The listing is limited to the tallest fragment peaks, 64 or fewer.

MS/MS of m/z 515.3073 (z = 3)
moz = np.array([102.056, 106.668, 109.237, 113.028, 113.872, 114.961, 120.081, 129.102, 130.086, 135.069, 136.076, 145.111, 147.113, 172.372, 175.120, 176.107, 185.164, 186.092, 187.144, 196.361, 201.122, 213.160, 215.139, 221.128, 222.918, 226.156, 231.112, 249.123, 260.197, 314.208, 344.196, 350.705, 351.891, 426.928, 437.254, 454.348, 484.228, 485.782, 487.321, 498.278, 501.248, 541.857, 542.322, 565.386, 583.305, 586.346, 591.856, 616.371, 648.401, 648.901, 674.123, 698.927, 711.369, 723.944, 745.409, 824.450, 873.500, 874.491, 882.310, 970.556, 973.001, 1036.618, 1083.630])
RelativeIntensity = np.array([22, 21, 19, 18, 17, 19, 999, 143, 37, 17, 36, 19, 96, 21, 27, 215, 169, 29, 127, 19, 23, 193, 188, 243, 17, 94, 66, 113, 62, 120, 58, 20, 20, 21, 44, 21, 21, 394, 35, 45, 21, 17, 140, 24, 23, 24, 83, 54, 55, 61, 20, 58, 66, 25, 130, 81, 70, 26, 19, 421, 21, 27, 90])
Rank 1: FTLVLPKEEVQLK
ID confidence: 0.99
Monoisotopic mass: 1542.9021 Da; Matched intensity: 82%; Backbone bonds with an ion: 11 of 12; Protein match: Signal-transducing adaptor protein 1 (STAP1, Q9ULZ2); Residues: 90-102; Measured neutral mass: 1542.900 Da; Stretches of unproven order: V10-Q11
Interpreted peaks:
- imm E, 102.056
- imm F, 120.081
- y1-H2O, 129.102
- y1-NH3, 130.086
- y1, 147.113
- internal LV-CO, 185.164
- internal TL-CO, 187.144
- internal LV, 213.160
- internal TL, 215.139
- a2, 221.128
- internal PK, 226.156
- b2-H2O, 231.112
- b2, 249.123
- y2, 260.197
- internal TLV, 314.208
- b3-H2O, 344.196
- y7²⁺, 437.254
- y8²⁺, 485.782
- y4, 487.321
- y9²⁺, 542.322
- internal PKEEV, 583.305
- y10²⁺, 591.856
- y5, 616.371
- y11²⁺, 648.401
- y11²⁺ isotope, 648.901
- y12²⁺, 698.927
- internal PKEEVQ, 711.369
- y6, 745.409
- y7, 873.500
- y8, 970.556
- y9, 1083.630

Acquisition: Species: Homo sapiens. Cleaved with trypsin. Which fragmentation method? HCD.